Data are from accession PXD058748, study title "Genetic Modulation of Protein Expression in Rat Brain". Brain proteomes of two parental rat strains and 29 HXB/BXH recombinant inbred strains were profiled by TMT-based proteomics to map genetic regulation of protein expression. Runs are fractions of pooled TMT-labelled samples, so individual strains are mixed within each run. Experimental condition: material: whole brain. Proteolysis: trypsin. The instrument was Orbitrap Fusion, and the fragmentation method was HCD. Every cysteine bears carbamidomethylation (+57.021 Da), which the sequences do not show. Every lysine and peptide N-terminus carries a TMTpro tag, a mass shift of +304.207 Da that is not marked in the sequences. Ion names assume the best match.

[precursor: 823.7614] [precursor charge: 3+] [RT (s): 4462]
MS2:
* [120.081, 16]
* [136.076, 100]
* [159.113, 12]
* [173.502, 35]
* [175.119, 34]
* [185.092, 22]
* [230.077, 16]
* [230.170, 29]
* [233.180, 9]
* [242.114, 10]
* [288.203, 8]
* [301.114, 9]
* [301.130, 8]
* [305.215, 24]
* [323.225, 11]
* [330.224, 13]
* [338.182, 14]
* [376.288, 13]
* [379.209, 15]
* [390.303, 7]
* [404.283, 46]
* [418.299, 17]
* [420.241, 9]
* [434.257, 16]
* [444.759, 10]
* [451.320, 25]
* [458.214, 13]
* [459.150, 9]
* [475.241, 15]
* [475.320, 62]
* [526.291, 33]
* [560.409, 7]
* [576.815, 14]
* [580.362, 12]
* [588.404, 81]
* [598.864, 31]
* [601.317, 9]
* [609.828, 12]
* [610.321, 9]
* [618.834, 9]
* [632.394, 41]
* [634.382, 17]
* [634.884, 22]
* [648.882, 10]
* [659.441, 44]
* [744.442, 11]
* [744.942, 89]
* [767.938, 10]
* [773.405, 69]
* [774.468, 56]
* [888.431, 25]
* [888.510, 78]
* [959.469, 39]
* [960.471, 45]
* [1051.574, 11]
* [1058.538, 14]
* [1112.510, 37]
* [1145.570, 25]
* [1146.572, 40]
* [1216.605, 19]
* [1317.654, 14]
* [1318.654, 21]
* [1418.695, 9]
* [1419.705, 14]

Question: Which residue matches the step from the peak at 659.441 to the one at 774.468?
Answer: Gap: 115.027 | Match: aspartate (D) | Residue mass: 115.027

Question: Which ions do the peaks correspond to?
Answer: y1 = 175.119, y2 = 338.182, y3 = 475.241, y6 = 773.405, y7 = 888.431, y8 = 959.469, y9 = 1058.538, y10 = 1145.570, y11 = 1216.605, y12 = 1317.654, y13 = 1418.695, b1 = 404.283, b2 = 475.320, b3 = 588.404, b4 = 659.441, b5 = 774.468, b6 = 888.510, b7 = 1051.574, y3-NH3 = 458.214, a1 = 376.288, a3 = 560.409, DN internal = 230.077, ADN internal = 301.114, HY internal = 301.130, LQH internal = 379.209, Imm-Y = 136.076, intact tag = 305.215, y8 iso1 = 960.471, y12 iso1 = 1318.654, y13 iso1 = 1419.705

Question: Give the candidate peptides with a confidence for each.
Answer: VALADNYTTASVADGLQHYR
P(correct): 0.99

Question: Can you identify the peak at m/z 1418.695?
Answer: The peak at m/z 1418.695 is the ion y13, which here means the last 13 residues (TTASVADGLQHYR), charge 1+.

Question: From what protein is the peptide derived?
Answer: E3 ubiquitin/ISG15 ligase TRIM25 (Trim25, Q6P7B3), residues 484 to 503.